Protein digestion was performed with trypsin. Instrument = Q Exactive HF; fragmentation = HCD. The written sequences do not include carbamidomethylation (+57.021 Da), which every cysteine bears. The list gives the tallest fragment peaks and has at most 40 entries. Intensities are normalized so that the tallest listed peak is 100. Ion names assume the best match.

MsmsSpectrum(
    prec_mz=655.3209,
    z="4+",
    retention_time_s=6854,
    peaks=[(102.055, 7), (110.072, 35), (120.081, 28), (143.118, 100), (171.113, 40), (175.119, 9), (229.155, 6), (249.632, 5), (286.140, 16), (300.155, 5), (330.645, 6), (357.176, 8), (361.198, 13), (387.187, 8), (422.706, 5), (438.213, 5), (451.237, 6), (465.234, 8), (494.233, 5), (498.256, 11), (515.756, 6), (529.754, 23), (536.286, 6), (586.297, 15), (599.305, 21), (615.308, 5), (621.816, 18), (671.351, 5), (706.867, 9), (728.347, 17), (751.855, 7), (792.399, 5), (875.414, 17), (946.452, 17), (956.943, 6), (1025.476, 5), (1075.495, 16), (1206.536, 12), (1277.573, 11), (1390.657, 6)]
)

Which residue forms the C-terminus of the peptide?
Arginine (R)

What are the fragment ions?
y1: 175.119
y2: 361.198
y3: 498.256
y3++: 249.632
y4: 599.305
y4++: 300.155
y5: 728.347
y6: 875.414
y6++: 438.213
y7: 946.452
y8: 1075.495
y9: 1206.536
y10: 1277.573
y11: 1390.657
y16++: 956.943
y17++: 1025.476
b2: 171.113
b4: 357.176
b13++: 671.351
b14++: 706.867
a2: 143.118
int VAD: 286.140
imm. E: 102.055
imm. H: 110.072
imm. F: 120.081

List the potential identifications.
AVADVLHGAQHELAMEAFETHWR
Confidence: 99%

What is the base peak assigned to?
m/z 143.118 = a2; the first 2 residues (AV), charge 1+, minus CO.